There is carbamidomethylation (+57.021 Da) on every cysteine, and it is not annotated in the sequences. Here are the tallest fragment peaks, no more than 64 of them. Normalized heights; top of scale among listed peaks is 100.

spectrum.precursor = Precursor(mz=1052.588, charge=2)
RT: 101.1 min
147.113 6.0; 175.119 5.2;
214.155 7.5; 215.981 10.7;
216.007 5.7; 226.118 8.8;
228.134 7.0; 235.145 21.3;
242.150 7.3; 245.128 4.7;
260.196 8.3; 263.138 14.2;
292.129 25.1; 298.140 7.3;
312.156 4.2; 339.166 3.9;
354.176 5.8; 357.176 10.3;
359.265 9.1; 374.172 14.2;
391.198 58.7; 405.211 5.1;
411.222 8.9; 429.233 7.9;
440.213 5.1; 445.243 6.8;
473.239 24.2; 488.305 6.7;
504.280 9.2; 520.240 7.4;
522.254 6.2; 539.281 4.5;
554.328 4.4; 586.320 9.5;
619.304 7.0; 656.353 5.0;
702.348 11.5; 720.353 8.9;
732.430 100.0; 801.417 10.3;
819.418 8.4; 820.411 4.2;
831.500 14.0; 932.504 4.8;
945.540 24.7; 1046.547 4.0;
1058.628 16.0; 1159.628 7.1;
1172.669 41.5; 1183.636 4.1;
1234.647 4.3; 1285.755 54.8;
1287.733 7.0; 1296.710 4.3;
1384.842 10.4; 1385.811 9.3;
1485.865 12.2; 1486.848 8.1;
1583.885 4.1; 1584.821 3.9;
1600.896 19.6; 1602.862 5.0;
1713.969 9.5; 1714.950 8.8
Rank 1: VYQIDTVINLNVPFEVIK, probability 99%
Modified residues: none
Molecular formula: C99H158N22O28
Matched intensity: 79%
Cleavages seen: 15 of 17
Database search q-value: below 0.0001
Source protein: GTP:AMP phosphotransferase AK3, mitochondrial (Ak3, Q9WTP7)
Location: 105-122
Precursor neutral mass: 2103.161 Da
Order taken from the database: V1-Y2, P13-F14
Matched peaks:
  732.430 y6
  391.198 b3
  1285.755 y11
  1172.669 y10
  292.129 internal YQ
  945.540 y8
  473.239 internal VPFE
  235.145 a2
  1600.896 y14
  1058.628 y9
  374.172 b3-NH3
  263.138 b2
  831.500 y7
  1485.865 y13
  702.348 b6-H2O
  357.176 internal QID
  801.417 b7-H2O
  1713.969 y15
  586.320 internal PFEVI
  504.280 b4
  359.265 y3
  720.353 b6
  819.418 b7
  260.196 y2
  429.233 internal IDTV
  214.155 internal QI-CO
  520.240 internal YQID
  242.150 internal QI
  1159.628 b10
  228.134 internal IN
  619.304 b5
  488.305 y4
  147.113 y1
  405.211 internal YQI
  932.504 b8
  245.128 b2-H2O
  1583.885 y14-NH3
  1046.547 b9

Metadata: The specimen is from Mus musculus. Sample details: strain: C57BL/6; material: jejunum enterocytes. The proteins underwent trypsin digestion. The fragmentation method was HCD.